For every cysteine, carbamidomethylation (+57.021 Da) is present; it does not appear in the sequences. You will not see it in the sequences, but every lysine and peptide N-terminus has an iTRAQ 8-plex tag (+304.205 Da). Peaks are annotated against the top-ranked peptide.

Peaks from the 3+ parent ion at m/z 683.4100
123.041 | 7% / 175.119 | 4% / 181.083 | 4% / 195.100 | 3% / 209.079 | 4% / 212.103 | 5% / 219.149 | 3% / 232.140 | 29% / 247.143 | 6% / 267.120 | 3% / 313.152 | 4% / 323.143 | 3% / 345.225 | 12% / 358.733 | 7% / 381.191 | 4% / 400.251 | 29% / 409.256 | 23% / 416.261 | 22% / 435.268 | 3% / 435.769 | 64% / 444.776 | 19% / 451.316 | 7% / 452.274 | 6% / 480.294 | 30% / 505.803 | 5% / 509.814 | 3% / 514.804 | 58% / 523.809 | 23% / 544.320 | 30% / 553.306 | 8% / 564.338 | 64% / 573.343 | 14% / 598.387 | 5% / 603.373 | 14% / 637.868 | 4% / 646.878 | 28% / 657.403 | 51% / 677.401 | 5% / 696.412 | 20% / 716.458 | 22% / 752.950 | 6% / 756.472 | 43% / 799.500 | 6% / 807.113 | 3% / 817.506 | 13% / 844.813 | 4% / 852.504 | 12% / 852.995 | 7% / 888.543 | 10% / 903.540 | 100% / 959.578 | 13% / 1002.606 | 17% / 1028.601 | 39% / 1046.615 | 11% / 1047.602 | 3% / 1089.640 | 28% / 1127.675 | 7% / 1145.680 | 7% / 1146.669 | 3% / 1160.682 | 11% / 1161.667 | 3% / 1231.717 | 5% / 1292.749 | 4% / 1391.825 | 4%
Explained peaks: {"175.119": "y1", "232.140": "y2", "345.225": "y3", "416.261": "y4", "544.320": "y5", "657.403": "y6", "756.472": "y7", "903.540": "y8", "452.274": "y8^2", "1002.606": "y9", "1089.640": "y10", "1160.682": "y11", "1231.717": "y12", "603.373": "b4", "716.458": "b5", "817.506": "b6", "888.543": "b7", "959.578": "b8", "1046.615": "b9", "1145.680": "b10", "1292.749": "b11", "1391.825": "b12", "799.500": "b6-H2O", "1028.601": "b9-H2O", "1127.675": "b10-H2O", "677.401": "precursor-H2O^3", "219.149": "internal VF-CO", "247.143": "internal VF"}
Peptide: AGGLLTAASVFVIQALGR (prob. 0.99)
Modified residues: only the fixed ones
Calculated mass: 2047.2097 Da
Error: -0.7 ppm
Matched intensity: 51%
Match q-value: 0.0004

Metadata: Species: Phaeodactylum tricornutum. Conditions of this sample: material: cells. For digestion, trypsin was used. Spectrometer: LTQ Orbitrap Velos.